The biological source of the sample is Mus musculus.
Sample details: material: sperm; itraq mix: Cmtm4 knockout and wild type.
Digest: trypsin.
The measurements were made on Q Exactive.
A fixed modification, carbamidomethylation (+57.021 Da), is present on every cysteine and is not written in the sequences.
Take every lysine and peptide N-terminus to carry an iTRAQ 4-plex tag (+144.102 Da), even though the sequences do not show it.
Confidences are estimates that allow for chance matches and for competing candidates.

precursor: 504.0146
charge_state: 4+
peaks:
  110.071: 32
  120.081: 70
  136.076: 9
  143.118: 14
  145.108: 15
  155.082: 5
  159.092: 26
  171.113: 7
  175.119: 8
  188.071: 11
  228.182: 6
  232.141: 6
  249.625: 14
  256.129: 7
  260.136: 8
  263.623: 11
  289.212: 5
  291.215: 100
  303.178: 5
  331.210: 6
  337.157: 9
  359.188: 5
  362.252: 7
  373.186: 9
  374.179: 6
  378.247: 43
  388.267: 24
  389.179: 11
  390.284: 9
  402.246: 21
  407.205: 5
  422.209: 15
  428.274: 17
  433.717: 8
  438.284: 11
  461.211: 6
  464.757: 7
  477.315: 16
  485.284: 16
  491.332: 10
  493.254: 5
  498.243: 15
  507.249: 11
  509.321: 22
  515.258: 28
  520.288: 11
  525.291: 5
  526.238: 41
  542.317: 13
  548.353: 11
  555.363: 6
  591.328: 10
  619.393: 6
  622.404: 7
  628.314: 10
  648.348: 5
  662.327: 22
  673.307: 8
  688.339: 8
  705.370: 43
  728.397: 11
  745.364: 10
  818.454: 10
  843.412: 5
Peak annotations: y1 at 291.215, immonium F at 120.081, b3 at 526.238, immonium H at 110.071, immonium W at 159.092, y2 at 428.274, b6++ at 422.209, a3 at 498.243, tag ion at 145.108, LG-CO internal at 143.118, y3 at 542.317, b2 at 389.179, y4 at 728.397, b3++ at 263.623, b4++ at 337.157, b4 at 673.307, b1 at 260.136, LG internal at 171.113, y6++ at 464.757, a1 at 232.141, y3-NH3 at 525.291, b6 at 843.412
Shortlist:
1. DEHFLGIESLWNHK 99%
Mass error: -3.3 ppm
Intensity explained: 47%
Bonds covered: 10 of 13
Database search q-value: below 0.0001
Protein: Dynein regulatory complex subunit 7 (Drc7, Q6V3W6)
Protein positions: 333-346
Species: Mus musculus
Residues whose order the peaks leave open: L5-G6, I7-E8, S9-L10